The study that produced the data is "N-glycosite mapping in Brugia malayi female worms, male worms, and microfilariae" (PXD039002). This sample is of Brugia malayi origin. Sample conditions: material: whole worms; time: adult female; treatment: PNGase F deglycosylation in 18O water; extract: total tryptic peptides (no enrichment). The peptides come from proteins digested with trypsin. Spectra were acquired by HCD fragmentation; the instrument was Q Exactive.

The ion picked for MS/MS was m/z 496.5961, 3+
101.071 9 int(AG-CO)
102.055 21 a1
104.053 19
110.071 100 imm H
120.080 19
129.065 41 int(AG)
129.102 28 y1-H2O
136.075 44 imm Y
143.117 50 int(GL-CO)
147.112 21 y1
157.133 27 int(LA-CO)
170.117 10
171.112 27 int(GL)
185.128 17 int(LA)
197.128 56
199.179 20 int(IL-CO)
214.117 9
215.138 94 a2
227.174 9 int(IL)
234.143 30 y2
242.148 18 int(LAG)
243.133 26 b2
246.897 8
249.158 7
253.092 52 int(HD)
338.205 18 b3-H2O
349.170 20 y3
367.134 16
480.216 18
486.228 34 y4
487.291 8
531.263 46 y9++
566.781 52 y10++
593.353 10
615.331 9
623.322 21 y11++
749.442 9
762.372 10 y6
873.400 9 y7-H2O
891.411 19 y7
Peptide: EILAGLEYIHDSK
Reliability: 0.99
Chemical formula: C67H106N16O22 | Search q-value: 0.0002 | Protein's organism: Brugia malayi